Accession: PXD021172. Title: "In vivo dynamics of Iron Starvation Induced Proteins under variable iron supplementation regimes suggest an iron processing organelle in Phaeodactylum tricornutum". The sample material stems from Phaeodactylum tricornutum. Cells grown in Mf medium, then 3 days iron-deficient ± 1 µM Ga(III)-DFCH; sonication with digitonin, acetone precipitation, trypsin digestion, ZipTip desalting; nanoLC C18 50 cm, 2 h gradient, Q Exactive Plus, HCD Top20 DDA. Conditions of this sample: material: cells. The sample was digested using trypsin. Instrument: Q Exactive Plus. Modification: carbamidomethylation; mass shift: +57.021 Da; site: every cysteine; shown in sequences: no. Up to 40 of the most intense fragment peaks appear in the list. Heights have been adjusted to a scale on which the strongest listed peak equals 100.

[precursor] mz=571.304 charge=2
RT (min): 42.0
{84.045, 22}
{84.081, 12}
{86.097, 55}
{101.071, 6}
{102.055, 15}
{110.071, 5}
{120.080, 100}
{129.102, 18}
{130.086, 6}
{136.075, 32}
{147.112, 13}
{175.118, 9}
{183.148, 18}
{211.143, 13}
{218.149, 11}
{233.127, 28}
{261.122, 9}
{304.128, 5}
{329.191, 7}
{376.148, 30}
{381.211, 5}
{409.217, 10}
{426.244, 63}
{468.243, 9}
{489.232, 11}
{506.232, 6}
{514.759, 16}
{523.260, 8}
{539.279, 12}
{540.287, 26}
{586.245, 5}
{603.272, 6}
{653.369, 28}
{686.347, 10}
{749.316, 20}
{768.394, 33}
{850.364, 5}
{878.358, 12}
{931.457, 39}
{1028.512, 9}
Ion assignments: 175.118 (y1 +R) | 329.191 (y3 +PG) | 426.244 (y4 +P) | 540.287 (y5 +N) | 653.369 (y6 +L) | 768.394 (y7 +D) | 931.457 (y8 +Y) | 1028.512 (y9 +P) | 514.759 (y9(2+)) | 211.143 (b2 +LP) | 489.232 (b4 +YD) | 409.217 (y4-NH3) | 523.260 (y5-NH3) | 183.148 (a2) | 233.127 (int(PY-CO)) | 261.122 (int(PY)) | 376.148 (int(PYD)) | 603.272 (int(PYDLN)) | 86.097 (immonium L/I) | 136.075 (immonium Y)
Top hit: LPYDLNPPGR
Assignment confidence: 99%
Modified residues: none
Theoretical neutral mass: 1140.5928 Da
Intensity explained: 60%
Organism: Phaeodactylum tricornutum
Observed mass: 1140.593 Da
Further peaks fit a co-eluting peptide: FRDSQDEFFASYAK [z=3] - 147.112 (y1) | 218.149 (y2) | 381.211 (y3) | 468.243 (y4) | 506.232 (b4) | 539.279 (y5) | 686.347 (y6) | 749.316 (b6) | 878.358 (b7)